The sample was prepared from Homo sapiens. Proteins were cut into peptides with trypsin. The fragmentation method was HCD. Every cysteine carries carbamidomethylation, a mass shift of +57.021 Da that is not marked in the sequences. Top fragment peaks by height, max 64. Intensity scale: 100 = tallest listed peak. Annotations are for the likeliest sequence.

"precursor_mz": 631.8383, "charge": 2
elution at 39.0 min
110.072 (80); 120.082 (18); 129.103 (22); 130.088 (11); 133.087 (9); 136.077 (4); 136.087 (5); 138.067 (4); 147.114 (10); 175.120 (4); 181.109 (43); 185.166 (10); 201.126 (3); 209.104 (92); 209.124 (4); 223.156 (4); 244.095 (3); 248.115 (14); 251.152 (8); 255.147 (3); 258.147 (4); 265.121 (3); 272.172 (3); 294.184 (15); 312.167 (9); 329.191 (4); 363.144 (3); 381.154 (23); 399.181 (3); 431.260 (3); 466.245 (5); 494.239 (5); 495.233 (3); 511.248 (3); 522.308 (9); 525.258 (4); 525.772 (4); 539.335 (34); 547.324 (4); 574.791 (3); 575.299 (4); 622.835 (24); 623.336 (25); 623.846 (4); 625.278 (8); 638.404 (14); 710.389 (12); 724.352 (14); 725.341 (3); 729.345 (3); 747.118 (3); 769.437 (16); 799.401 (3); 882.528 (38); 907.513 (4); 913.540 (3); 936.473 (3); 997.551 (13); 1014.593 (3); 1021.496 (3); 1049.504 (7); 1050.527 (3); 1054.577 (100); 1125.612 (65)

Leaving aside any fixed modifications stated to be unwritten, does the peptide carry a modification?
No, nothing to report.

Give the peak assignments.
110.07: immonium H, 175.12: y1, 181.11: a2, 209.10: b2, 244.10: AGD internal, 248.12: b3-H2O, 255.15: y2-NH3, 272.17: y2, 312.17: y3-NH3, 329.19: y3, 363.14: b4-H2O, 381.15: b4, 466.25: a5, 494.24: b5, 522.31: y5-NH3, 539.34: y5, 622.84: prec-H2O++, 623.34: prec-NH3++, 625.28: b6, 638.40: y6, 724.35: b7, 769.44: y7, 882.53: y8, 997.55: y9, 1054.58: y10, 1125.61: y11

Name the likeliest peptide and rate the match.
HAGDLMVPLGPR
Certainty: near certain, 99%

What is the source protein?
Cullin-9 (CUL9, Q8IWT3), residues 6 to 17.

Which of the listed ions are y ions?
y1, y2, y3, y5, y6, y7, y8, y9, y10 and y11.

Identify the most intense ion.
The peak at m/z 1054.577 is assigned to y10, which represents the last 10 residues (GDLMVPLGPR), charge 1+.

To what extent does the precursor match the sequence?
By calculation the m/z is 631.8373, which means an error of +1.5 ppm.